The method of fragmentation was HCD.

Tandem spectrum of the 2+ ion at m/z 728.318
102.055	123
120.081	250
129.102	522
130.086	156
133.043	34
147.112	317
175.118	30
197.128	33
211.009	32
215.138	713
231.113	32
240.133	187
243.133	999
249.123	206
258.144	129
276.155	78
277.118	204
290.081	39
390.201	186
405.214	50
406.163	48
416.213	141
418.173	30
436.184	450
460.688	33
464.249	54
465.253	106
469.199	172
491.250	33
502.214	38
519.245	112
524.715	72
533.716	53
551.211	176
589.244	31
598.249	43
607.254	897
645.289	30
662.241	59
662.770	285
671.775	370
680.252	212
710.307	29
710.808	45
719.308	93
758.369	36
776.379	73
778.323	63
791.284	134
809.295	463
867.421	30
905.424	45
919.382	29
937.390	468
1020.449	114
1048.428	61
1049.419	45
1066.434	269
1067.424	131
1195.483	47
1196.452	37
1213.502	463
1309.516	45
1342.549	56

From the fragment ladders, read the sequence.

The neutral mass is 1454.621 Da for the 2+ precursor at m/z 728.318.

y series, C-terminal residue first, counted from water plus a proton (19.018):
y1 147.112: +128.094 = K
y2 276.155: +129.043 = E
y3 436.184: +160.029 = C(+57.02)
y4 551.211: +115.027 = D
y5 680.252: +129.041 = E
y6 809.295: +129.043 = E
y7 937.390: +128.095 = K
y8 1066.434: +129.044 = E
y9 1213.502: +147.068 = F
y10 1342.549: +129.047 = E
Difference between MH+ and the last y ion: 113.08 = L/I

Beginning at a proton (1.007), read the b ions from the N-terminus:
b2 243.133: +242.126 = a mass that would fit E + L/I, or K + N
b3 390.201: +147.068 = F
b4 519.245: +129.044 = E
b6 776.379: +257.134 = a mass that would fit A + W, or E + K, or R + T
b7 905.424: +129.045 = E
b8 1020.449: +115.025 = D
b10 1309.516: +289.067 = a mass that would fit C(+57.02) + E
MH+ minus water minus the last b ion: 128.10 = K

The spectrum is assigned to IEFEKEEDC(+57.02)EK, calculated mass 1454.624 Da. Note that the steps do not separate L from I.

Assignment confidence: confident, 99%
Peak labels:
147.112 → y1
276.155 → y2
436.184 → y3
551.211 → y4
680.252 → y5
809.295 → y6
937.390 → y7
469.199 → y7++
1066.434 → y8
533.716 → y8++
1213.502 → y9
607.254 → y9++
1342.549 → y10
671.775 → y10++
243.133 → b2
390.201 → b3
519.245 → b4
776.379 → b6
905.424 → b7
1020.449 → b8
1309.516 → b10
129.102 → y1-H2O
130.086 → y1-NH3
258.144 → y2-H2O
418.173 → y3-H2O
662.241 → y5-H2O
791.284 → y6-H2O
919.382 → y7-H2O
460.688 → y7-NH3++
1048.428 → y8-H2O
524.715 → y8-H2O++
1195.483 → y9-H2O
598.249 → y9-H2O++
662.770 → y10-H2O++
758.369 → b6-H2O
502.214 → b8-NH3++
215.138 → a2
491.250 → a4
719.308 → precursor-H2O++
249.123 → internal-EF-CO
277.118 → internal-EF
290.081 → internal-C(+57.02)E
405.214 → internal-FEK
406.163 → internal-EFE
102.055 → immonium E
120.081 → immonium F
133.043 → immonium C(cam)